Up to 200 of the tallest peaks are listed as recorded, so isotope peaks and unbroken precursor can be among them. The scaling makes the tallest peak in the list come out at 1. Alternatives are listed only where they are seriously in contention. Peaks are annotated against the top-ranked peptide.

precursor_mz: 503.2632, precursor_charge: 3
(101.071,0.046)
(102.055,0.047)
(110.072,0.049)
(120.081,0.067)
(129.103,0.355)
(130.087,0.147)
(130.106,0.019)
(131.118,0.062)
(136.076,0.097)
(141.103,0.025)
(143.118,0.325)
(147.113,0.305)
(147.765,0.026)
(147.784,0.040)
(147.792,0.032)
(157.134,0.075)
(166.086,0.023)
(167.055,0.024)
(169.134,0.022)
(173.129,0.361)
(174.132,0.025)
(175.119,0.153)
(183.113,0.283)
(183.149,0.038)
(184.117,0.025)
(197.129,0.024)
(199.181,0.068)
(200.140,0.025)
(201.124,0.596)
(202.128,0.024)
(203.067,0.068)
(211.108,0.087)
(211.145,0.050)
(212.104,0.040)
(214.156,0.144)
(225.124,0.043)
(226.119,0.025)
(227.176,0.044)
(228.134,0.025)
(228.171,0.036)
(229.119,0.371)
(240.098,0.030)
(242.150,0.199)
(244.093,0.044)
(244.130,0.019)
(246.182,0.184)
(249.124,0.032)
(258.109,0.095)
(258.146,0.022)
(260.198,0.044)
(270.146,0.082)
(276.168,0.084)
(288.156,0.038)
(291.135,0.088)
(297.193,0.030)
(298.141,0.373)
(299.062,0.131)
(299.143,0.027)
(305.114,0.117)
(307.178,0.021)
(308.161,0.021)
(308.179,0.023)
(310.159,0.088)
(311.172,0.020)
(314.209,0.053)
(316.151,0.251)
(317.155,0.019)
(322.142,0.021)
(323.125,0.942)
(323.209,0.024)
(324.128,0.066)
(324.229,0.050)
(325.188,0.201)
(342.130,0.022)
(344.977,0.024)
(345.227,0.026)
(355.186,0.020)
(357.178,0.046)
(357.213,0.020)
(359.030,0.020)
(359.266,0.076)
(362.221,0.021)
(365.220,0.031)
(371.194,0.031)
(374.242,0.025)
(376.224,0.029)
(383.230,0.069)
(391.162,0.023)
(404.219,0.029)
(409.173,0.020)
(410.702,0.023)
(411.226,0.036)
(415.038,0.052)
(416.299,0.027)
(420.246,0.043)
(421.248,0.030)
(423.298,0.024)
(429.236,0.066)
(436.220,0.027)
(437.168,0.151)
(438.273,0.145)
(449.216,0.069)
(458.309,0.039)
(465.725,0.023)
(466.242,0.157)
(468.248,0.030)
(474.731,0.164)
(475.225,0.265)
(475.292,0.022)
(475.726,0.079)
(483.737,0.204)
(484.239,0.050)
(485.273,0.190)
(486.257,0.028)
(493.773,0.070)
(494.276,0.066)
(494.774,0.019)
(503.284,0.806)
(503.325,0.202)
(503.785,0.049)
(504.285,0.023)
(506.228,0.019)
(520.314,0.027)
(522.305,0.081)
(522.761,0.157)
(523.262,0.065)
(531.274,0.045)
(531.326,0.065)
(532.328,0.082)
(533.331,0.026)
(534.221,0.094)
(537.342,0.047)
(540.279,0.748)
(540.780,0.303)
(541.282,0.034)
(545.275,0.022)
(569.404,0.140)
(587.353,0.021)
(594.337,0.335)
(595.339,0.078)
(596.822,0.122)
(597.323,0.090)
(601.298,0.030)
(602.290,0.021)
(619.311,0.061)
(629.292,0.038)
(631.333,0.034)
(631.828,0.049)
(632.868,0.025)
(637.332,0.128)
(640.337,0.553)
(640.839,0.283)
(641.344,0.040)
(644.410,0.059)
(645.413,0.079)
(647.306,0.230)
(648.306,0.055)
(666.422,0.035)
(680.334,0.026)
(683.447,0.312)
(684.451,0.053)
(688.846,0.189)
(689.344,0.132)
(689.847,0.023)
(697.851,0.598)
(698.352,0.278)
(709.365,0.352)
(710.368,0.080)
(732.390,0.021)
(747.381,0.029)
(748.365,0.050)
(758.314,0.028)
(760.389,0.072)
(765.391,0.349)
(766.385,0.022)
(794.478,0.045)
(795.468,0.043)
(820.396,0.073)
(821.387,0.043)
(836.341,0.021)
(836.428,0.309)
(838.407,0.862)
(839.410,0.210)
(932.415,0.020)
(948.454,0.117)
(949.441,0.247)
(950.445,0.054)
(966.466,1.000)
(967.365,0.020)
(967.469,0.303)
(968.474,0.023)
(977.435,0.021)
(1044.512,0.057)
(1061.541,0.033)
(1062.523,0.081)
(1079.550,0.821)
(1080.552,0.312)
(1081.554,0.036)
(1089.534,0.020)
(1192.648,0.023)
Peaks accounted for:
147.113 → y1
619.311 → y5
310.159 → y5(2+)
1079.550 → y9
540.279 → y9(2+)
697.851 → y12(2+)
201.124 → b2
314.209 → b3
429.236 → b4
129.103 → y1-H2O
130.087 → y1-NH3
244.130 → y2-H2O
601.298 → y5-H2O
1061.541 → y9-H2O
1062.523 → y9-NH3
531.274 → y9-H2O(2+)
688.846 → y12-H2O(2+)
183.113 → b2-H2O
411.226 → b4-H2O
173.129 → a2
298.141 → int. SIN(+0.98)-H2O
316.151 → int. SIN(+0.98)
504.285 → int. IN(+0.98)FK
101.071 → Q immonium
120.081 → F immonium
130.106 → y1-H2O M+1
174.132 → a2 M+1
184.117 → b2-H2O M+1
202.128 → b2 M+1
299.143 → int. SIN(+0.98)-H2O M+1
317.155 → int. SIN(+0.98) M+1
540.780 → y9(2+) M+1
541.282 → y9(2+) M+2
689.344 → y12-H2O(2+) M+1
689.847 → y12-H2O(2+) M+2
698.352 → y12(2+) M+1
1080.552 → y9 M+1
1081.554 → y9 M+2
Peptide: LSIN(+0.98)FKANQQTN(+0.98)K, likely, 70%; alternatively LSIN(+0.98)FKANQ(+0.98)QTNK, long shot, 10%; alternatively LSIN(+0.98)FKANQQ(+0.98)TNK, long shot, 5%
The fragments leave the site open.
Precursor neutral mass: 1506.768 Da

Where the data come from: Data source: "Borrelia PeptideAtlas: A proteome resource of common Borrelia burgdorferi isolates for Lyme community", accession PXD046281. Organism of origin: Borreliella burgdorferi. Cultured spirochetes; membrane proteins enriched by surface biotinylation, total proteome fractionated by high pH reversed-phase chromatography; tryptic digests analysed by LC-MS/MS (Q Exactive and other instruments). Sample details: run type: fraction series; strain: B31-5A4; extract: total proteome, high pH reversed-phase fractionation; fraction: fraction 14.